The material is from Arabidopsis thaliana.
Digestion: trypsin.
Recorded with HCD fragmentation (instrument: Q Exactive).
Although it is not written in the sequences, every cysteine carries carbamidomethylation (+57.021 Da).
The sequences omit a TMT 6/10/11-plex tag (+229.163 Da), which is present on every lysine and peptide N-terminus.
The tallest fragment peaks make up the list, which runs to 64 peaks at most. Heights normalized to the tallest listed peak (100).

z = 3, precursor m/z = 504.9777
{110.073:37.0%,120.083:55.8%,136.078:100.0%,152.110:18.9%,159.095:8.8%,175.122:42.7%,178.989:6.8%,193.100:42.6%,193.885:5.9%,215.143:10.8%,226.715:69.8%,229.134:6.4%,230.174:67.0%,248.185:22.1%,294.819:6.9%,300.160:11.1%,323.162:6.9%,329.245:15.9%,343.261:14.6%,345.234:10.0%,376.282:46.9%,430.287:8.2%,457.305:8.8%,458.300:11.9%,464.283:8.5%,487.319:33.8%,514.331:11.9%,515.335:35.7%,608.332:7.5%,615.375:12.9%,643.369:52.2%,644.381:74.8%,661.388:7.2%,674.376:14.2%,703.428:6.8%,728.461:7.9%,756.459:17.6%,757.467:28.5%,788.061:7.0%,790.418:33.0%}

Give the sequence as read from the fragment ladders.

Neutral mass 1511.911 Da (precursor m/z 504.9777, 3+).

Series: y; read from: C-terminus; start: water plus a proton (19.018):
y1 175.122: +156.104 = R
y3 345.234: +170.112 = possibly A + V, or G + L/I
y5 515.335: +170.101 = possibly A + V, or G + L/I
y6 644.381: +129.046 = E
y7 757.467: +113.086 = L/I
Delta (MH+ - last y): 755.45 = a gap of unknown composition

b ions, from the N-terminus, starting at a proton (1.007):
b1 329.245: +328.238 = V with the terminal +229.16
b2 457.305: +128.060 = Q
b3 514.331: +57.026 = G
b4 643.369: +129.038 = E
b5 756.459: +113.090 = L/I

What the steps support is VQGELLE<170.101><170.112>R; they leave the rest open. L is written for L/I.

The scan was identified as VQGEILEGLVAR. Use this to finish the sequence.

The gap of 170.101 is GL, calculated 170.106.
The gap of 170.112 is VA, calculated 170.106.
Whole peptide: calculated 1511.887 Da, measured 1511.911.

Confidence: high
Fragment ions:
* 175.122 = y1
* 229.134 = y2-NH3
* 230.174 = cleaved tag
* 300.160 = internal GEI
* 329.245 = b1
* 345.234 = y3
* 457.305 = b2
* 514.331 = b3
* 515.335 = y5
* 615.375 = a4
* 643.369 = b4
* 644.381 = y6
* 728.461 = a5
* 756.459 = b5
* 757.467 = y7